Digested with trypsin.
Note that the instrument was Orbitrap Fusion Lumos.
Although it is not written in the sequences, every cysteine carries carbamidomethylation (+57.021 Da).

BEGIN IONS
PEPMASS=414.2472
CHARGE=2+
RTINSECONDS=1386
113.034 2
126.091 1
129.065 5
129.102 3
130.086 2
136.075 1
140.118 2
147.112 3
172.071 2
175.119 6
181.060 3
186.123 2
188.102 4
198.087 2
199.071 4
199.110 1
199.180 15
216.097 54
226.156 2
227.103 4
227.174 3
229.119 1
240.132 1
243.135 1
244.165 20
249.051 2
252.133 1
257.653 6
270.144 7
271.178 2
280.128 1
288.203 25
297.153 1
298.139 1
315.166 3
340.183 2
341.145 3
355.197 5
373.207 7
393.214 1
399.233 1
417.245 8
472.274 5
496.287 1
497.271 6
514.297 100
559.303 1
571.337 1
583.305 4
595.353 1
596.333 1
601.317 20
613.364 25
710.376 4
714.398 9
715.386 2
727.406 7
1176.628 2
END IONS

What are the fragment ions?
m/z 147.11: y1 +K
m/z 244.17: y2 +P
m/z 373.21: y3 +E
m/z 472.27: y4 +V
m/z 601.32: y5 +E
m/z 714.40: y6 +I
m/z 227.17: b2 +II
m/z 129.10: y1-H2O
m/z 130.09: y1-NH3
m/z 226.16: y2-H2O
m/z 355.20: y3-H2O
m/z 583.31: y5-H2O
m/z 199.18: a2

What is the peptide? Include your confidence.
IIEVEPK - 0.99

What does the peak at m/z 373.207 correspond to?
Assignment for m/z 373.207: y3, i.e. the last 3 residues (EPK), charge 1+.

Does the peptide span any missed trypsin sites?
Zero missed sites.

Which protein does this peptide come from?
N-terminal amino-acid N(alpha)-acetyltransferase NatA (vnc, Q9VT75), residues 132 to 138.

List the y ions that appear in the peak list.
y1, y2, y3, y4, y5 and y6.